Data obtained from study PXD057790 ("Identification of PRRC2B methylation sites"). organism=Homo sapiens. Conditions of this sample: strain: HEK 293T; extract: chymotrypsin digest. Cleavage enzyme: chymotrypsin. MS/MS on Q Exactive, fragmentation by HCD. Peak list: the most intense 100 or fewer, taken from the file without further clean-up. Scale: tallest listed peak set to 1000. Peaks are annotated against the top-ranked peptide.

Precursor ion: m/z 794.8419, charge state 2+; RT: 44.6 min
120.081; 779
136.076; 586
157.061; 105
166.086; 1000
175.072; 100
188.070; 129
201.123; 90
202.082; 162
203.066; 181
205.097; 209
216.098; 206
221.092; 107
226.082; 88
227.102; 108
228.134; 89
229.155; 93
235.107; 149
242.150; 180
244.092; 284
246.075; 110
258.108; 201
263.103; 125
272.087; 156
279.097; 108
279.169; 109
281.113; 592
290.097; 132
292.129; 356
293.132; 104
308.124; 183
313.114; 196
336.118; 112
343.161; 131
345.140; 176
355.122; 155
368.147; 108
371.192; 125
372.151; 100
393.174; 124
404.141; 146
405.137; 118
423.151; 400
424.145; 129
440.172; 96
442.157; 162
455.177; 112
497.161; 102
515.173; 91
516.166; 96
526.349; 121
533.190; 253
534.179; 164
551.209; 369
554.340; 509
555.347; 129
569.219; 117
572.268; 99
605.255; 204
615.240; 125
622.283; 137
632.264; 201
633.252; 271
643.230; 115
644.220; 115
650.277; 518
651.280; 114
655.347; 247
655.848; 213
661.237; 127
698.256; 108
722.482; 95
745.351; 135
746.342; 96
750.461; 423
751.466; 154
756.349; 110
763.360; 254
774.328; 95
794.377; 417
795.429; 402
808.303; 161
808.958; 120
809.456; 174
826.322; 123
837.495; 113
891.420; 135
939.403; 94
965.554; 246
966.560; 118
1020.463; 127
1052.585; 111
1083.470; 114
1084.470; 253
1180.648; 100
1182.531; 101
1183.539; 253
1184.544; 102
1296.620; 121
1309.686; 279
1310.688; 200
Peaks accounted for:
166.086,y1+ +F
281.113,y2+ +D
368.147,y3+ +S
455.177,y4+ +S
569.219,y5+ +N
698.256,y6+ +E
826.322,y7+ +Q
939.403,y8+ +L
308.124,b3+ +SGY
423.151,b4+ +D
551.209,b5+ +Q
650.277,b6+ +V
763.360,b7+ +L
891.420,b8+ +Q
1020.463,b9+ +E
263.103,y2-H2O+
808.303,y7-H2O+
405.137,b4-H2O+
534.179,b5-NH3+
632.264,b6-H2O+
633.252,b6-NH3+
745.351,b7-H2O+
746.342,b7-NH3+
622.283,a6+
272.087,SSD-H2O internal
290.097,SSD internal
336.118,GYD internal
343.161,DQV internal
371.192,LQE internal
372.151,QEN internal
404.141,NSSD internal
120.081,imm F
136.076,imm Y
651.280,b6+ isotope
Assignment: SGYDQVLQENSSDF (confidence 99%)
Calculated monoisotopic mass: 1587.6689 Da
Precursor error: +0.2 ppm
Bond coverage: 11 of 13
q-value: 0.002
Cleavage: one end was not made by the enzyme
Order taken from the database: S1-Y3